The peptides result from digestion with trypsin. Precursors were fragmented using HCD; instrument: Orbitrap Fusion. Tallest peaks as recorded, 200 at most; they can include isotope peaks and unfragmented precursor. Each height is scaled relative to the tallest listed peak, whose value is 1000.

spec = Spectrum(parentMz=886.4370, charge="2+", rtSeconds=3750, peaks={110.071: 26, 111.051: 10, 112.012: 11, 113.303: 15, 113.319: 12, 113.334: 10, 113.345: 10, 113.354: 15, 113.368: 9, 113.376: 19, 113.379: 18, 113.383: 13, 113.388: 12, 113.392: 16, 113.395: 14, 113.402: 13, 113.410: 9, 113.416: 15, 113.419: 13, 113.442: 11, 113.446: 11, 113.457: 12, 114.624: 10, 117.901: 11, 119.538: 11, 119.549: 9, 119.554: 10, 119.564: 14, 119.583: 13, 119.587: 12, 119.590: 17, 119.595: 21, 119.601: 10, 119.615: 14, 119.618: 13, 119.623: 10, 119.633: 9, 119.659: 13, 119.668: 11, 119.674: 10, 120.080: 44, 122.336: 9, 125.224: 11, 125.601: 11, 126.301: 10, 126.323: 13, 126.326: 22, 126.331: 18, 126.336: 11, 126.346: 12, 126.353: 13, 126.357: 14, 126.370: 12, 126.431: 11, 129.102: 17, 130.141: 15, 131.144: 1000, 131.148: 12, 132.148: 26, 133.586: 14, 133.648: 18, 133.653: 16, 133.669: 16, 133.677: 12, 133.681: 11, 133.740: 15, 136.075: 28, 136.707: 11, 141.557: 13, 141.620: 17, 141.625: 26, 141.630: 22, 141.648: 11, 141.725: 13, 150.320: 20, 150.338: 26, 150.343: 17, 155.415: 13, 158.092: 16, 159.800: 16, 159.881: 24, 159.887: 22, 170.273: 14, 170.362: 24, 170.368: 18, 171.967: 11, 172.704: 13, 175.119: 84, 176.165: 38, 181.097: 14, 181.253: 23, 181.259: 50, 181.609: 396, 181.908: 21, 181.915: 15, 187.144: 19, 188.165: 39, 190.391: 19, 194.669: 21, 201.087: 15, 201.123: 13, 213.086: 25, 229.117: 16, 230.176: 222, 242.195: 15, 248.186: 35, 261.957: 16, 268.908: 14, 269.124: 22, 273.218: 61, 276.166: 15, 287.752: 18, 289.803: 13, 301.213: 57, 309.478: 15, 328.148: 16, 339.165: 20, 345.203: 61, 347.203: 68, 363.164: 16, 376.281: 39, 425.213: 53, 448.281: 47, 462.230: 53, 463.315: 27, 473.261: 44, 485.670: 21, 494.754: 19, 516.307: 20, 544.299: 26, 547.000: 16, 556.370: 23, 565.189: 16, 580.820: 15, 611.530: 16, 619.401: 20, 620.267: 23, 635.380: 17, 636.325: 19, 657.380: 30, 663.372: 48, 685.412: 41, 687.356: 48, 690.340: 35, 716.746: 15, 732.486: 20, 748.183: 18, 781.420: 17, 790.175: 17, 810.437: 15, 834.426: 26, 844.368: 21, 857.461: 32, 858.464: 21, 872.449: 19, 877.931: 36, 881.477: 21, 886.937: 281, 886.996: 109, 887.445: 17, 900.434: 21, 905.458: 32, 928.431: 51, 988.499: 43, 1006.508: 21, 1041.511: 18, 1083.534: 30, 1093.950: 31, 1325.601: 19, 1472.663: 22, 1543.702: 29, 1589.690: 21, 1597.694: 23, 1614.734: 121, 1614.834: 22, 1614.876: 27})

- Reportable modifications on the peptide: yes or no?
  Modified: yes (a TMT 6/10/11-plex tag on the N-terminus).

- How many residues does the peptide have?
  13 residues.

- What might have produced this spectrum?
  (+229.16)-DQALAEMFPDYSR
Conf.: confident, 99%
Close rivals: none close

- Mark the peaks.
  Imm-F: 120.080
reporter ion: 130.141
reporter ion: 131.144
reporter ion: 131.148
reporter ion 13C: 132.148
Imm-Y: 136.075
y1-NH3+: 158.092
y1+: 175.119
b1+: 345.203
y3+: 425.213
b2+: 473.261
a3+: 516.307
b3+: 544.299
y5-NH3+: 620.267
b4+: 657.380
b6+: 857.461
b6+ 13C: 858.464
precursor-NH3++: 877.931
b7+: 988.499